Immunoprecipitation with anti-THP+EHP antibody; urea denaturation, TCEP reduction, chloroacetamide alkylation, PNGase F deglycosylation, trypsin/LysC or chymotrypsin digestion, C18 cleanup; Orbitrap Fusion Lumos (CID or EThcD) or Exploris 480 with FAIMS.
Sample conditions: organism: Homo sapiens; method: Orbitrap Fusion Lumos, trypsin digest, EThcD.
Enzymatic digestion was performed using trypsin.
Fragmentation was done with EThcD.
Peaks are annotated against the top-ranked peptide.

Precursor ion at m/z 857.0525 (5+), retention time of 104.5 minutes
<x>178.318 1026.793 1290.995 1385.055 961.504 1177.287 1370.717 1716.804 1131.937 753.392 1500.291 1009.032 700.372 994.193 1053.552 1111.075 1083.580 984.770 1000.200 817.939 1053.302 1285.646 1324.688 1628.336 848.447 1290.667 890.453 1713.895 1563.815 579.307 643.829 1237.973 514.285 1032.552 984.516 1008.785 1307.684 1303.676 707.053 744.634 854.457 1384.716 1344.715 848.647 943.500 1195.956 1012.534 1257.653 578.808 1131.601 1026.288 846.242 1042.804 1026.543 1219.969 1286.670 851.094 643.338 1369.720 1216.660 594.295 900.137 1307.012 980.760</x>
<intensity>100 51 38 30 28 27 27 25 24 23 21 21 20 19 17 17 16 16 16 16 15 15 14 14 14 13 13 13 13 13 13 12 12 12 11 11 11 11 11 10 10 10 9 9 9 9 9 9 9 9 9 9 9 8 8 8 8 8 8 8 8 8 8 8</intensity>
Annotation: y27³⁺ at 961.504, y36³⁺ at 1257.653, z10²⁺ at 514.285, z11²⁺ at 578.808, z15²⁺ at 817.939, z25³⁺ at 900.137, z31³⁺ at 1083.580, z33³⁺ at 1131.601, z34³⁺ at 1177.287, z35³⁺ at 1219.969, b11²⁺ at 594.295, b12 at 1286.670, b12²⁺ at 643.829, b13²⁺ at 700.372, b16²⁺ at 848.447, c6 at 753.392, c7 at 890.453, c12 at 1303.676, c23²⁺ at 1216.660, c25²⁺ at 1324.688, c28³⁺ at 1000.200, c29²⁺ at 1563.815, c30²⁺ at 1628.336, c34³⁺ at 1237.973, c36³⁺ at 1290.667, c39³⁺ at 1384.716, y10-NH3 at 1026.543, z33³⁺ iso1 at 1131.937, c36³⁺ iso1 at 1290.995, c39³⁺ iso1 at 1385.055
Best hit: YALYPQHSGAVVIPAQTFSATLVESRPPQENTLQGTKPGK 90%
Mods: none; Chemical formula: C192H302N52O59; Precursor mass error: +0.7 ppm; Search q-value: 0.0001; Neutral mass: 4280.226 Da